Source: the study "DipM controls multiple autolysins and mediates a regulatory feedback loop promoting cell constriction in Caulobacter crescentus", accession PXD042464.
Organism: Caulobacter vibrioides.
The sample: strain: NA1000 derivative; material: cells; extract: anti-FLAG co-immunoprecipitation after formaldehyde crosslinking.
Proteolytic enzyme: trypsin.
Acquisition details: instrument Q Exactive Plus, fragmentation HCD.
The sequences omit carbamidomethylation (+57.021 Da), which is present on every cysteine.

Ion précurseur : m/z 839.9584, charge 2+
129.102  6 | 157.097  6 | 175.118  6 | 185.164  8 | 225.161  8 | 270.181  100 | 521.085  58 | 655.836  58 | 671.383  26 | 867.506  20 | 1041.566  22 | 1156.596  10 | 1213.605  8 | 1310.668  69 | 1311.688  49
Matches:
1) GVIVPGN[Deamidated]SSPVPALSAGR (99%)
Elemental formula: C73H123N21O24
Precursor mass error: -1.6 ppm
Share of listed intensity explained: 73%
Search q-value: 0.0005
Protein: NADH-quinone oxidoreductase subunit B (nuoB, B8GWV5)
Species: Caulobacter vibrioides
Order taken from the database: G1-V2, P10-V11, P12-G17
Fragment ions:
129.102  a2
157.097  b2
175.118  y1
270.181  b3
655.836  y14²⁺
671.383  y7
867.506  y9
1041.566  y11
1156.596  y12
1213.605  y13
1310.668  y14